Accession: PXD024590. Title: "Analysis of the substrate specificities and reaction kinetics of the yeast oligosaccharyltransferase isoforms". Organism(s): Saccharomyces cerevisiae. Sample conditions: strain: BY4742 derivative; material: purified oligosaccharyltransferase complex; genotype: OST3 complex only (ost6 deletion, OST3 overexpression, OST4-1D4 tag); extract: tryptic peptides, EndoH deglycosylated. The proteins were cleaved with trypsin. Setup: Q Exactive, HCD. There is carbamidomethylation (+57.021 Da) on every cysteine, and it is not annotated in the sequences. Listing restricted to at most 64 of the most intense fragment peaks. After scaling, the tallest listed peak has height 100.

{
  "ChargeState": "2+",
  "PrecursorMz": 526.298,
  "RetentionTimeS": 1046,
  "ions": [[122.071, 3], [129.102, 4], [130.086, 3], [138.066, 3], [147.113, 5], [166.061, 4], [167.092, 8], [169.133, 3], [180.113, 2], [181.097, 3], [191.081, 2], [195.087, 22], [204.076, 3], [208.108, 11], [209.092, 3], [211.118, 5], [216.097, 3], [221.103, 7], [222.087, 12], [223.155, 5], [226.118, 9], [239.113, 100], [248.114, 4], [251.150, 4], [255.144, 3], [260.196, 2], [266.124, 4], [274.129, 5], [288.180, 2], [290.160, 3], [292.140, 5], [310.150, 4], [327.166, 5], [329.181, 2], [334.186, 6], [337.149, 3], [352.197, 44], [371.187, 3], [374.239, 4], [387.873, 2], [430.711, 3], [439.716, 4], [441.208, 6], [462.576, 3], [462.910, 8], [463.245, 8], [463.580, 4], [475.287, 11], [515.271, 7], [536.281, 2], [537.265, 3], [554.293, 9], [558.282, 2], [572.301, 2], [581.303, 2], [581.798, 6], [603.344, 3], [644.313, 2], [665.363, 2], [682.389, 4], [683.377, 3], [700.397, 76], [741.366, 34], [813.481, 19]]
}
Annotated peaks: 147.113 (y1); 260.196 (y2); 374.239 (y3); 475.287 (y4); 603.344 (y5); 700.397 (y6); 813.481 (y7); 239.113 (b2); 352.197 (b3); 129.102 (y1-H2O); 130.086 (y1-NH3); 682.389 (y6-H2O); 683.377 (y6-NH3); 221.103 (b2-H2O); 334.186 (b3-H2O); 211.118 (a2); 216.097 (int(TN)); 223.155 (int(HI-CO)); 226.118 (int(PQ)); 251.150 (int(HI)); 327.166 (int(PQT)); 329.181 (int(TNL)); 441.208 (int(PQTN)); 554.293 (int(PQTNL))
Possible peptides: {"THIPQTNLK": "99%"}
Formula: C46H78N14O14
Theoretical neutral mass: 1050.5822 Da
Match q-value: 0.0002
Source protein: Nucleoporin POM34 (POM34, Q12445)
Residues: 201-209
Protein's organism: Saccharomyces cerevisiae